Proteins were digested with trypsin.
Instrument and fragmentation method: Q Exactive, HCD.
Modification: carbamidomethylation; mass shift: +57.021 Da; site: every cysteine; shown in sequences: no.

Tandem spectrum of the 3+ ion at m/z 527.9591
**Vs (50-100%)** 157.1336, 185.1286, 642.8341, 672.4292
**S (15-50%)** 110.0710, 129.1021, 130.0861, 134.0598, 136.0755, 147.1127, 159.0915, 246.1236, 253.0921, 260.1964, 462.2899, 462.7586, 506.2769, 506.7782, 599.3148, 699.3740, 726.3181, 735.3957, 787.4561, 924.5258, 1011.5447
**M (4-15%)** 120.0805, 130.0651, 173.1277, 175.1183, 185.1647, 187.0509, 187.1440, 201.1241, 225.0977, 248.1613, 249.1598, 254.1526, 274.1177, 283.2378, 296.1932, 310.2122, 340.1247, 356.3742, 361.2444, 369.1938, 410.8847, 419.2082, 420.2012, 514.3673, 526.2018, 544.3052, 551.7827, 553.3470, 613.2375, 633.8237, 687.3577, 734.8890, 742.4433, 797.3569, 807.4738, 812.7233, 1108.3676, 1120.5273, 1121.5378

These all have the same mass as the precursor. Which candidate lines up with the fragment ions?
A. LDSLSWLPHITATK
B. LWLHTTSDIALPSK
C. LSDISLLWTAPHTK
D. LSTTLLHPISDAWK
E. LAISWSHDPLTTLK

The answer is E. Compare the matched b and y ions: 3 for A, 2 for B, 5 for C, 3 for D and 14 for E.

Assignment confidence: confident, 99%
Marked peaks: 147.1127 y1 | 260.1964 y2 | 361.2444 y3 | 462.2899 y4 | 672.4292 y6 | 787.4561 y7 | 462.7586 y8++ | 1011.5447 y9 | 506.2769 y9++ | 599.3148 y10++ | 642.8341 y11++ | 699.3740 y12++ | 734.8890 y13++ | 185.1286 b2 | 129.1021 y1-H2O | 130.0861 y1-NH3 | 633.8237 y11-H2O++ | 551.7827 b10-H2O++ | 157.1336 a2 | 173.1277 IS-CO internal | 201.1241 IS internal | 225.0977 SH internal | 246.1236 SW-CO internal | 253.0921 HD internal | 274.1177 SW internal | 340.1247 SHD internal | 526.2018 WSHD internal | 110.0710 imm H | 159.0915 imm W | 506.7782 y9++ iso1 | 735.3957 y13++ iso1